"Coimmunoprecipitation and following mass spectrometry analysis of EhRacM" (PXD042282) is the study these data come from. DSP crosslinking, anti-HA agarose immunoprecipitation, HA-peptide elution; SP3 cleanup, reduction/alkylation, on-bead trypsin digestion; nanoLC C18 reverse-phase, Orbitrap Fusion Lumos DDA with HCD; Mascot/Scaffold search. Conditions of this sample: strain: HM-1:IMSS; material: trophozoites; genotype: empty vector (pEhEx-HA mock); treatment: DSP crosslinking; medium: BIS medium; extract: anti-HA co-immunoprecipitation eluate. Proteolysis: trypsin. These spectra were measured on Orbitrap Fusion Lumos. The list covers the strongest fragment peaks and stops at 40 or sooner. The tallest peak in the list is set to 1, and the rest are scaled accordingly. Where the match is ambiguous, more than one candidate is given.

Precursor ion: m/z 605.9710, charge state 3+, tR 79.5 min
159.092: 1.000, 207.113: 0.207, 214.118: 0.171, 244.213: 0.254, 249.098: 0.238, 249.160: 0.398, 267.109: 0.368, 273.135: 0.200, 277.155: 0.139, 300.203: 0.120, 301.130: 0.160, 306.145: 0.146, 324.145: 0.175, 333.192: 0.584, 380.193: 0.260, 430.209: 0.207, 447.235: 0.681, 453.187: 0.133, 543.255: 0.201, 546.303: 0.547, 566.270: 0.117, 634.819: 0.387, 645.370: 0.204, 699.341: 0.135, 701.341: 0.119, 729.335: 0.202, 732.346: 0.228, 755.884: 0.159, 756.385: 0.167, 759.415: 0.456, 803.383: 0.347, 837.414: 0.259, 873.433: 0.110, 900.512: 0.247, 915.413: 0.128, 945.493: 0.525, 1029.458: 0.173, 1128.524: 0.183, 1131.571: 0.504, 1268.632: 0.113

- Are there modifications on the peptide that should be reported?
  No, nothing to report.

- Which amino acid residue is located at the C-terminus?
  That is lysine (K).

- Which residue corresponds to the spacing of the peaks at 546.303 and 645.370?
  Here the gap is 99.067, a match for valine (V) with its residue mass of 99.068.

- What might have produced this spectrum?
    AAYLEHWWNVVNWK - 99%

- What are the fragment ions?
  159.092 = Imm-W, 214.118 = internal NV, 249.098 = internal EH-H2O, 249.160 = internal YL-CO, 267.109 = internal EH, 273.135 = internal WN-CO, 277.155 = internal YL, 301.130 = internal WN, 306.145 = b3, 324.145 = internal HW, 333.192 = y2, 380.193 = internal LEH, 430.209 = y3-NH3, 447.235 = y3, 453.187 = internal EHW, 543.255 = internal YLEH, 546.303 = y4, 566.270 = internal LEHW, 634.819 = y9^2, 645.370 = y5, 699.341 = y10^2, 755.884 = y11^2, 756.385 = y11^2 isotope, 759.415 = y6, 837.414 = y12^2, 945.493 = y7, 1131.571 = y8, 1268.632 = y9